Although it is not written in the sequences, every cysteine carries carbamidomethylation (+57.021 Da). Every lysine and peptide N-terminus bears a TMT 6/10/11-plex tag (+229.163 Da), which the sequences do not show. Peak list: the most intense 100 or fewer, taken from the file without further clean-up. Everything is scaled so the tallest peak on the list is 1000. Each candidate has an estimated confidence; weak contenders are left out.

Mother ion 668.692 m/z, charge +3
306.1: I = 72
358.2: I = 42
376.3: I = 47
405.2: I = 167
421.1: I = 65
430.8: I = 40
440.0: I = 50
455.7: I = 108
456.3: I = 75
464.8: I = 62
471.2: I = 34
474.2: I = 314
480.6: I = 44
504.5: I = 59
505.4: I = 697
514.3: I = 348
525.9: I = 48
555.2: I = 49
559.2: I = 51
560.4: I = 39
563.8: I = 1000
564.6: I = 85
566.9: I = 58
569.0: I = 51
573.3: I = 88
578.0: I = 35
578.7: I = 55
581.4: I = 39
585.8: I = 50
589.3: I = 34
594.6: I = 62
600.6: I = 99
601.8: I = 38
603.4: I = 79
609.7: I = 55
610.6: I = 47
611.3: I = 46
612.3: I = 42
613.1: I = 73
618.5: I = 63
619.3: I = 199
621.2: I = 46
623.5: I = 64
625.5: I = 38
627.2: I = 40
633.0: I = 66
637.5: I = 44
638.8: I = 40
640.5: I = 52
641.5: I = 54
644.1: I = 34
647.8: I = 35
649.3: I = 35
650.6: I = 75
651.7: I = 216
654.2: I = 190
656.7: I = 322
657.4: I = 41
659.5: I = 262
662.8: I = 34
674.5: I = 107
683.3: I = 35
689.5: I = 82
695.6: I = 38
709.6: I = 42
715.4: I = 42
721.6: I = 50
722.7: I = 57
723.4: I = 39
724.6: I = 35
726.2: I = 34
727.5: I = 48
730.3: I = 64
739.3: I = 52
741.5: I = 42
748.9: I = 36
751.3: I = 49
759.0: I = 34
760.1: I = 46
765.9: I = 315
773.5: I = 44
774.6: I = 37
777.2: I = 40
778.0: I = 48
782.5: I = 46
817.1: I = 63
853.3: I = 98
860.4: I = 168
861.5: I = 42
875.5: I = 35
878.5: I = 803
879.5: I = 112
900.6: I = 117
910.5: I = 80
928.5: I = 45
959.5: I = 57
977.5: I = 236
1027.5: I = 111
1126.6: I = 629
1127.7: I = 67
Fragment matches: 563.8 -> b9++ | 878.5 -> y8+ | 505.4 -> b8-H2O++ | 1126.6 -> b9+ | 514.3 -> b8++ | 765.9 -> b13++ | 474.2 -> y4+ | 977.5 -> y9+ | 860.4 -> y8-H2O+ | 900.6 -> b16++ | 879.5 -> y8+ M+1 | 1027.5 -> b8+ | 910.5 -> b7-H2O+ | 306.1 -> y2+ | 1127.7 -> b9+ M+1 | 559.2 -> b3+ | 928.5 -> b7+ | 861.5 -> y8-H2O+ M+1
Shortlist:
1. EAEPNASVVPPPLPATW, fairly confident, 90%
PTMs: only the fixed ones; Formula: C90[13C]4H143N20[15N]O27; Monoisotopic mass: 2003.0567 Da; Measured neutral mass: 2003.054 Da; Residues the ladder does not order: E1-E3, P4-S7, P10-L13, P14-A15

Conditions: Source species: Homo sapiens. Recorded for this sample: fraction: 17. Digested with trypsin. The measurements used Orbitrap Fusion Lumos as the mass spectrometer and CID for fragmentation. Expect fragment mass errors of up to 0.5 m/z.